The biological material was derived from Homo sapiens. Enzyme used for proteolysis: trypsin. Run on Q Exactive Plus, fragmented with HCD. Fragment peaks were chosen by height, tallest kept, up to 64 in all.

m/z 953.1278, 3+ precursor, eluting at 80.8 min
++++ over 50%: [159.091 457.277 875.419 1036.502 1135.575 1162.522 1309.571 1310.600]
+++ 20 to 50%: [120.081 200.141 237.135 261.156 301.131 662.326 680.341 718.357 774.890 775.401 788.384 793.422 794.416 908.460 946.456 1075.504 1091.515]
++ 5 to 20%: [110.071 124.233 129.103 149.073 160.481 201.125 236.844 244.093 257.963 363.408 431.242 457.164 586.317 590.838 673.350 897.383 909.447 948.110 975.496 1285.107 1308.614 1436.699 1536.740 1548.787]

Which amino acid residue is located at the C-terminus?
K, that is, lysine.

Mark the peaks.
261.16 y2, 457.28 y4, 586.32 y5, 673.35 y6, 788.38 y7, 875.42 y8, 946.46 y9, 1075.50 y10, 1162.52 y11, 1309.57 y12, 1536.74 y14, 237.14 b2, 680.34 b6, 793.42 b7, 908.46 b8, 1036.50 b9, 1135.58 b10, 718.36 b12^2, 1548.79 b13, 774.89 b13^2, 129.10 y1-H2O, 662.33 b6-H2O, 775.40 b7-H2O, 201.13 int. SI, 244.09 int. NE, 301.13 int. WN, 110.07 immonium H, 120.08 immonium F, 159.09 immonium W

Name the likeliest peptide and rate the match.
VHNESILDQVWNIFSEASN(+0.98)SEPVNK
Confidence in the match: very high